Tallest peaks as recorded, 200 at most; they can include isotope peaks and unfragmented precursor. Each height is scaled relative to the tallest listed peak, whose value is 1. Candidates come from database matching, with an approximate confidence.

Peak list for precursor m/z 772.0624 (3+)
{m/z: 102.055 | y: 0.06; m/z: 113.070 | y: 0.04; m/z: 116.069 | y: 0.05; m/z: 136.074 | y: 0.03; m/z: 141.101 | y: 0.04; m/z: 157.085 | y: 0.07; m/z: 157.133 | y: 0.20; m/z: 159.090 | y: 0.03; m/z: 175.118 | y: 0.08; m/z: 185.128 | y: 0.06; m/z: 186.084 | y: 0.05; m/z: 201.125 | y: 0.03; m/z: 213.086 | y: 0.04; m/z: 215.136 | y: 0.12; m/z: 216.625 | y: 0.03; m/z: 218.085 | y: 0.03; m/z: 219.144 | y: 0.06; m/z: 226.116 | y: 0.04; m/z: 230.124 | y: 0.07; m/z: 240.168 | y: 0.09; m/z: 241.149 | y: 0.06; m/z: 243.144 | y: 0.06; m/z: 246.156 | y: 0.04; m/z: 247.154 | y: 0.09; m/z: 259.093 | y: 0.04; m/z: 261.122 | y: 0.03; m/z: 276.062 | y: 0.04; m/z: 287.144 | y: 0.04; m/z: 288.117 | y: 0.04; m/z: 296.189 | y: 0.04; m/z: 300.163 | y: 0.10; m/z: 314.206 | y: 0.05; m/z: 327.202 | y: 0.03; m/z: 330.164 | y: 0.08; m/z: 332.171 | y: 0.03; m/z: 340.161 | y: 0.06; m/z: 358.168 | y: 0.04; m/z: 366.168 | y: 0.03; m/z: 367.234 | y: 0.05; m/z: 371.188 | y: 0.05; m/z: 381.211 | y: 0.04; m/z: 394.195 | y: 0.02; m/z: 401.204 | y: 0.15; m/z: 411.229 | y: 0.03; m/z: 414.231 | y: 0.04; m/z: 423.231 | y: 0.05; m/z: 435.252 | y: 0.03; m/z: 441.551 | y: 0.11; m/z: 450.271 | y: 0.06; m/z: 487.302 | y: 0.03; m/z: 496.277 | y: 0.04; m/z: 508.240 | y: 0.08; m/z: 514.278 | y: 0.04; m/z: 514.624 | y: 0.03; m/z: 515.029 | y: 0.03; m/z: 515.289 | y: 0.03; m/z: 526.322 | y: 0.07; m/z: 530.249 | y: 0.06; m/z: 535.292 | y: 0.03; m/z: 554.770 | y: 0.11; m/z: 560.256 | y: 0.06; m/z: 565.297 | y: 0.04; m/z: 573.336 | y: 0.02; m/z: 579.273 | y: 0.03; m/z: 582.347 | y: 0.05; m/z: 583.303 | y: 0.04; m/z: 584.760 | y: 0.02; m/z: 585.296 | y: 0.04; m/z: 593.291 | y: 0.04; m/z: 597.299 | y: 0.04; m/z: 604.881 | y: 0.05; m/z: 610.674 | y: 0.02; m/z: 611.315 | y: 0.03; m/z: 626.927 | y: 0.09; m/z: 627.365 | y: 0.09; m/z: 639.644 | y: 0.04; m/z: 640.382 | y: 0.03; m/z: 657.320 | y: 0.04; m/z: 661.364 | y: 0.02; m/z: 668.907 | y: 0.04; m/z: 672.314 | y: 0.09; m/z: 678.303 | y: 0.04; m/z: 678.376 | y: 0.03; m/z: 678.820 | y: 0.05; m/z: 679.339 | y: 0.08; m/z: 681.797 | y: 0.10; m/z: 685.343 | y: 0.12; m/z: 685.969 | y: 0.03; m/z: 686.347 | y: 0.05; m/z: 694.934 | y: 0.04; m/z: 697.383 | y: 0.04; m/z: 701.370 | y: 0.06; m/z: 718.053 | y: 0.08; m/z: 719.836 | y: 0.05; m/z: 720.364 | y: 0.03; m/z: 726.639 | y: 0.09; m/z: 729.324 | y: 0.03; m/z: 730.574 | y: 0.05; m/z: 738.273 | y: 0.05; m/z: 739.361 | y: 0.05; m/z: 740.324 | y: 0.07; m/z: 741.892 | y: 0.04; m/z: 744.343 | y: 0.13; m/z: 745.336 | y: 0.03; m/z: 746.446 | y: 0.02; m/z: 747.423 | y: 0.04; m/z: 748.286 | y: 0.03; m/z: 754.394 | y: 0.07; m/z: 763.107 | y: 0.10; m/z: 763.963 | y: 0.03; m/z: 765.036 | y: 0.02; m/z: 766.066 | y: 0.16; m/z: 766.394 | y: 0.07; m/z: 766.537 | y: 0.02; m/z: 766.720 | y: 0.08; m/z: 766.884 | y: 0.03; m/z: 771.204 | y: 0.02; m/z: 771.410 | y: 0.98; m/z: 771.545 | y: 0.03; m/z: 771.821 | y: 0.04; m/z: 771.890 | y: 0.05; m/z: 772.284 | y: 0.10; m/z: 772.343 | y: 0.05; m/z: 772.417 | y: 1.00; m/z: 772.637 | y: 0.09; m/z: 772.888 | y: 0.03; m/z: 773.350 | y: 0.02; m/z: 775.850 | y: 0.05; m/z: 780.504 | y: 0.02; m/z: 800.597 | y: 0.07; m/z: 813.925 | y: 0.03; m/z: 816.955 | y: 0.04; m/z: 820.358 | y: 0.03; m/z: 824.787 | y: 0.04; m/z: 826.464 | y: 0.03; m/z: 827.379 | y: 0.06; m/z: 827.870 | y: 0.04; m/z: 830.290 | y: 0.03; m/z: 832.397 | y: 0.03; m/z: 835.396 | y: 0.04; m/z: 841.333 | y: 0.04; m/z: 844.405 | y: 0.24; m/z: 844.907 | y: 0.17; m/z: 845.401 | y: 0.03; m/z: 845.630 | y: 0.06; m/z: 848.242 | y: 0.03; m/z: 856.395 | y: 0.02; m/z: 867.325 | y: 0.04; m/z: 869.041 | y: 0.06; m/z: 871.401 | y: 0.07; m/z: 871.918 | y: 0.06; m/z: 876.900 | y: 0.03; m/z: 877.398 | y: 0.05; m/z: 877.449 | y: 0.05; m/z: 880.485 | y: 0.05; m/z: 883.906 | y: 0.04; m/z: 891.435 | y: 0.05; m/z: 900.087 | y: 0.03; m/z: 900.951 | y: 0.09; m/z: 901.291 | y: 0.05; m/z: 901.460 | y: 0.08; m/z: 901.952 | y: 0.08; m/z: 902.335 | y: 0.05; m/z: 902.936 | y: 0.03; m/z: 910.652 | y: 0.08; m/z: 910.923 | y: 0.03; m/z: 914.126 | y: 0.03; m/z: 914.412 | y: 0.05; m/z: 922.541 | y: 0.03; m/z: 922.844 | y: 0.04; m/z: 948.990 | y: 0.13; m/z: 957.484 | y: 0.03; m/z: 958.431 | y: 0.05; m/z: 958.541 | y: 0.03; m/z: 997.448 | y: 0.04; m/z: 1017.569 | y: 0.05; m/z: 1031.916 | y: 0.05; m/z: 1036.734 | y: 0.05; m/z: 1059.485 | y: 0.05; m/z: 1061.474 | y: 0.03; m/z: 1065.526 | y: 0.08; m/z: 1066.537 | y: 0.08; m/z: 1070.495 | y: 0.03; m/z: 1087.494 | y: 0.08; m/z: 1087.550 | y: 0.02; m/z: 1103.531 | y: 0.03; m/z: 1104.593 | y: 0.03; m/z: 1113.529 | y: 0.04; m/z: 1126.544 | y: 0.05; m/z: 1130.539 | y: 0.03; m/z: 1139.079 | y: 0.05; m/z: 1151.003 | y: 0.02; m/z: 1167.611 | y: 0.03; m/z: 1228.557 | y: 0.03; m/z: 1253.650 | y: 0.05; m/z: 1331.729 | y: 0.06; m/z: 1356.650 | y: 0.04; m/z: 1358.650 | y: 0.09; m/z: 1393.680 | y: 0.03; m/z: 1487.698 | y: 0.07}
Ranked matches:
  LATDLLSLMPSLTSGEVAHC[+57.0215]AK [90%]
Elemental formula: C99H168N26O33S2
Explained intensity: 21%
Cleavages seen: 10 of 21
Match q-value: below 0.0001
Protein: FAST kinase domain-containing protein 4 (TBRG4, Q969Z0)
Residues: 316-337
Neutral mass: 2313.165 Da
Order not fixed by the main ion series: L1-A2, T3-D4, S7-L8, P10-L12, G15-E16, V17-K22
Assigned peaks: 102.055 immonium E, 157.133 a2, 185.128 b2, 201.125 y2-NH3, 288.117 internal-ATD, 314.206 internal-LLS, 330.164 internal-TDL, 401.204 b4, 496.277 b5-H2O, 514.278 b5, 530.249 y10++, 627.365 b6, 678.820 y13++, 685.343 y6, 686.347 y6 isotope, 744.343 y14++, 766.066 precursor-H2O+++, 766.394 precursor-H2O+++ isotope, 835.396 y16-H2O++, 844.405 y16++, 844.907 y16++ isotope, 871.401 y8, 900.951 y17++, 901.460 y17++ isotope, 948.990 y18-NH3++, 957.484 y18++, 958.431 y9, 958.541 b9, 1059.485 y10, 1065.526 y20++, 1356.650 y13, 1487.698 y14

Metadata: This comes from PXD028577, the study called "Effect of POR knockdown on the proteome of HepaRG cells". The sample is from Homo sapiens. Digestion: trypsin. Mass spectrometer: 6550 iFunnel Q-TOF LC/MS.